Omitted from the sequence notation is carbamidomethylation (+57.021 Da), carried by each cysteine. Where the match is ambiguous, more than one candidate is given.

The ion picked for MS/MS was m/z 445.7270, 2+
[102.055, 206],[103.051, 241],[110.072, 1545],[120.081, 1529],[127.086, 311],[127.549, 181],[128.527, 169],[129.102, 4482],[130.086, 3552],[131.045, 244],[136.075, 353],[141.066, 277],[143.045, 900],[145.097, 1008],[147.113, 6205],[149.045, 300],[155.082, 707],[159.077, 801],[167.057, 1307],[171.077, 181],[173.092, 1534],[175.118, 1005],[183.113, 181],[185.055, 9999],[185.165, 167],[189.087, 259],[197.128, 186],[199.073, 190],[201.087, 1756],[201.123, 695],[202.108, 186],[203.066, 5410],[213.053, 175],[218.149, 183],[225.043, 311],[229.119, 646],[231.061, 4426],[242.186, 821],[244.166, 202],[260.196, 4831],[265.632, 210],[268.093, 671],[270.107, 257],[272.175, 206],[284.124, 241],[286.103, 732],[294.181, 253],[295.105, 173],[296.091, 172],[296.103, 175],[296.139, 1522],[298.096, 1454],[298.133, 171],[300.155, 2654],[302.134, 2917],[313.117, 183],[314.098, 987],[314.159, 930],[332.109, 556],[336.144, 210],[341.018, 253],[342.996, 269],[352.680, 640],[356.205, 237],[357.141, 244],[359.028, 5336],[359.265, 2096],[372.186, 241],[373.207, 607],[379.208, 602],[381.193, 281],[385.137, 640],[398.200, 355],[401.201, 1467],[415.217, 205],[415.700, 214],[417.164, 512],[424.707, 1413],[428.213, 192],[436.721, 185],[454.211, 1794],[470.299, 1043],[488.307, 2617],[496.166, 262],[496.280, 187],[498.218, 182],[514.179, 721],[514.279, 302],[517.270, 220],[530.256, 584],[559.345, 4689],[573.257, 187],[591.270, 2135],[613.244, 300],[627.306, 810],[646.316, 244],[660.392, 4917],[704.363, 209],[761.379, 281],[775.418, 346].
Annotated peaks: y1 at 147.113; y2 at 260.196; y3 at 359.265; y4 at 488.307; y5 at 559.345; y6 at 660.392; y7 at 775.418; b2 at 231.061; b3 at 332.109; y1-18 at 129.102; y1-17 at 130.086; y2-18 at 242.186; y4-18 at 470.299; y7-18(2+) at 379.208; b2-18 at 213.053; b3-18 at 314.098; b4-18 at 385.137; b5-18 at 514.179; b6-18 at 613.244; a2 at 203.066; precursor-18(2+) at 436.721; TA-28 internal at 145.097; TA-18 internal at 155.082; TA internal at 173.092; AE internal at 201.087; EV-28 internal at 201.123; EV internal at 229.119; TAE-18 internal at 284.124; AEV internal at 300.155; TAE internal at 302.134; TAEV internal at 401.201; DTAE internal at 417.164; imm(E) at 102.055
Possible sequences:
- DDTAEVLK (confidence 99%)
Modified residues: none
Formula: C37H63N9O16
Calculated mass: 889.4393 Da
Mass error: +0.2 ppm
Backbone bonds with an ion: 7 of 7
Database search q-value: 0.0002
Source protein: adenylate kinase (SHCRBa_033_L16_R_120, A0A059Q1V6)
Residues: 224-231

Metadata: Cleavage enzyme: trypsin. MS instrument: Q Exactive.